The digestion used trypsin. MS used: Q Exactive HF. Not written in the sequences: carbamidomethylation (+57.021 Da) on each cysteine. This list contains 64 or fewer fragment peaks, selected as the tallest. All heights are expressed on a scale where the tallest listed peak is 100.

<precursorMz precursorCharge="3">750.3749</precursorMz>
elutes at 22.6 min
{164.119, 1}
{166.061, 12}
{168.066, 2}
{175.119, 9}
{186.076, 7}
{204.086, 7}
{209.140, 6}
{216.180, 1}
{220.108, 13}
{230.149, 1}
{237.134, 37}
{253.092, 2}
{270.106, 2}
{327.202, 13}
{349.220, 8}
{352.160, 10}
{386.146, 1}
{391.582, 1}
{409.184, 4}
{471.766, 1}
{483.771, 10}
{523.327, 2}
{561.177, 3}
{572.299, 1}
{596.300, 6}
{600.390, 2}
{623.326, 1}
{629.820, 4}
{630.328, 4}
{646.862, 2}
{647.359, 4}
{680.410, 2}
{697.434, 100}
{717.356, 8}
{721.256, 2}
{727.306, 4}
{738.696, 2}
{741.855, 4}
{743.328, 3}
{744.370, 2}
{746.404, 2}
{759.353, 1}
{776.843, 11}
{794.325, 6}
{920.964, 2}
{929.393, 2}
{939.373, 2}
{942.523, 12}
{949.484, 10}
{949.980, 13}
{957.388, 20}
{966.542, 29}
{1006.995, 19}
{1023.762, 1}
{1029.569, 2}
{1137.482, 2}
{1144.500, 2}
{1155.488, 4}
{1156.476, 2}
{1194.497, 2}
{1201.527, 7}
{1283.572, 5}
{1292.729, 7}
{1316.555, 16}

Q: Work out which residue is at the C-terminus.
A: Arginine (R).

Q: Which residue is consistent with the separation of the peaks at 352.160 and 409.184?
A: The residue mass of glycine (G) is 57.021, which matches the gap of 57.024.

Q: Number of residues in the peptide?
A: Peptide length = 20 residues.

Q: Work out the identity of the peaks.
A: 175.12 = y1, 209.14 = a2, 230.15 = int. TK, 237.13 = b2, 253.09 = int. HD, 270.11 = int. DGP, 327.20 = int. PTK, 349.22 = y6(2+), 352.16 = b3, 386.15 = int. PCQ, 409.18 = b4, 483.77 = y9(2+), 596.30 = int. PTKPGD, 600.39 = y5, 646.86 = y12(2+), 680.41 = y6-17, 697.43 = y6, 717.36 = y19(3+), 744.37 = precursor-18(3+), 776.84 = b14(2+), 794.33 = b7, 920.96 = y16(2+), 929.39 = a8, 939.37 = b8-18, 949.48 = y17(2+), 949.98 = y17(2+)+i, 957.39 = b8, 966.54 = y9, 1007.00 = y18(2+), 1137.48 = b10-18, 1155.49 = b10, 1283.57 = b11, 1292.73 = y12

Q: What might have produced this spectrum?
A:
#1 VHDGPCQYPTKPGDPPISKR: 0.99